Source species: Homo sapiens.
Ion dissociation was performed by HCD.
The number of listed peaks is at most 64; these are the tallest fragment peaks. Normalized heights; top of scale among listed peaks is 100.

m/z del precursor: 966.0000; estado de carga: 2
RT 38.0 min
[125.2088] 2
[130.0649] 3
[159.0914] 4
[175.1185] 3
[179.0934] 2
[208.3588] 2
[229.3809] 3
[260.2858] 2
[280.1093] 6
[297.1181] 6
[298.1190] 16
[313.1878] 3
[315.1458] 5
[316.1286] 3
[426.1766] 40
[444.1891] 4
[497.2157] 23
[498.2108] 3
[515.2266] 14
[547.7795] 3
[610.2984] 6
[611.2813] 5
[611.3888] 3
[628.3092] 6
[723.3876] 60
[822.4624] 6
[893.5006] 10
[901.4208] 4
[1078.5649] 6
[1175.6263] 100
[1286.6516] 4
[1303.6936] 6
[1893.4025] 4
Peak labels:
175.1185 y1
723.3876 y7
822.4624 y8
893.5006 y9
1078.5649 y11
1175.6263 y12
1303.6936 y13
316.1286 b2
444.1891 b3
515.2266 b4
628.3092 b5
1286.6516 y13-NH3
298.1190 b2-H2O
426.1766 b3-H2O
497.2157 b4-H2O
610.2984 b5-H2O
611.2813 b5-NH3
313.1878 internal-QAL
315.1458 internal-WQ
159.0914 immonium W
Top hit: EWQALQPGQAVPAGSHVR [secure]
Modified residues: none; Calculated monoisotopic mass: 1929.9809 Da; Error: +2.3 ppm; Backbone bonds with an ion: 10 of 17; Protein: Nucleotide exchange factor SIL1 (SIL1, Q9H173); Position in protein: 75-92; Species: Homo sapiens; Neutral mass: 1929.985 Da; Residues the ladder does not order: E1-W2, G8-Q9, P12-V17